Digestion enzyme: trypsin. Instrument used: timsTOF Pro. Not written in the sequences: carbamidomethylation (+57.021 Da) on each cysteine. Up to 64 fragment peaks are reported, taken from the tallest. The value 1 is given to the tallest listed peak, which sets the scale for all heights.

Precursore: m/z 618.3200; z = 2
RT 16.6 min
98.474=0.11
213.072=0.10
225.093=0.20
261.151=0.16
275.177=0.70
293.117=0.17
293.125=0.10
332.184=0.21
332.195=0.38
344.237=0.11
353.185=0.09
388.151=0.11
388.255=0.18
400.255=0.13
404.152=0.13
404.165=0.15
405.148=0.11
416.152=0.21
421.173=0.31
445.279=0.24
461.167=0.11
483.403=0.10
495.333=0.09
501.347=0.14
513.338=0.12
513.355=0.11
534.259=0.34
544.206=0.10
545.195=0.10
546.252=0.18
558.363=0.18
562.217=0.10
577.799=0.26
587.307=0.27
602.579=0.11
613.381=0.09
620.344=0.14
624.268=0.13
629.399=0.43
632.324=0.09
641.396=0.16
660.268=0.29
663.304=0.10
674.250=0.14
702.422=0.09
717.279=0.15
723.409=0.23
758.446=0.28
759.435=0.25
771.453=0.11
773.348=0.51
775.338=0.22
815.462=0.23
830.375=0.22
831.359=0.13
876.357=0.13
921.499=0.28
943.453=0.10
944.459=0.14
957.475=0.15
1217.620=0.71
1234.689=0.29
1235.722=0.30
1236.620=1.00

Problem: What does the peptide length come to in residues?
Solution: Residues: 10.

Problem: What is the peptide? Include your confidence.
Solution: QEYEQLIAKN [0.99]

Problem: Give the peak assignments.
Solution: b6-H2O = 773.348, y3 = 332.195, b3 = 421.173, b5-H2O = 660.268, y4 = 445.279, y7 = 815.462, y5 = 558.363, b8-H2O = 957.475